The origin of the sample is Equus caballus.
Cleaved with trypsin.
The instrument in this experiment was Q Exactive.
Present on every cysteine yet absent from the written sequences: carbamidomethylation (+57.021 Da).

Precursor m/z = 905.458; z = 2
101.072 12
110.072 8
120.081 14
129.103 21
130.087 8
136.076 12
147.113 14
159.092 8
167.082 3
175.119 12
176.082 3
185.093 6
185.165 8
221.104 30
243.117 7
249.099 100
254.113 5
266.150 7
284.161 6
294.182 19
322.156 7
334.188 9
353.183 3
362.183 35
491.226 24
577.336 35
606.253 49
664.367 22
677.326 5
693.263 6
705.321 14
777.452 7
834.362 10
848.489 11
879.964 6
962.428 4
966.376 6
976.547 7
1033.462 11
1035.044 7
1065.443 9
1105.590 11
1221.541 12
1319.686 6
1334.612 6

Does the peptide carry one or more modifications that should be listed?
Yes. Mods: cyclisation to pyroglutamate on the N-terminus.

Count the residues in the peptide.
A total of 16 residues.

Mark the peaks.
y1 +K = 147.113; y2 +F = 294.182; y5 +PSV = 577.336; y6 +S = 664.367; y7 +L = 777.452; y8 +A = 848.489; y9 +Q = 976.547; y10 +E = 1105.590; y12 +DV = 1319.686; b2 +(-17.03)-QH = 249.099; b3 +L = 362.183; b4 +E = 491.226; b5 +D = 606.253; b6 +V = 705.321; b7 +E = 834.362; b8 +Q = 962.428; b9 +A = 1033.462; y1-18 = 129.103; y1-17 = 130.087; a2 = 221.104; a3 = 334.188; a6 = 677.326; internal SP-18 = 167.082; internal SP = 185.093; internal PSV-18 = 266.150; internal PSV = 284.161; imm Q = 101.072; imm H = 110.072; imm F = 120.081

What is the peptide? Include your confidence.
(-17.03)-QHLEDVEQALSPSVFK
Assignment confidence: almost certain, 99%
Probably mixed in: WYQIGVVSWGEGCDR, 2+, precursor 906.42. Ions: y1 = 175.119; y6 = 693.263; y8 = 966.376; y9 = 1065.443; y11 = 1221.541; y12 = 1334.612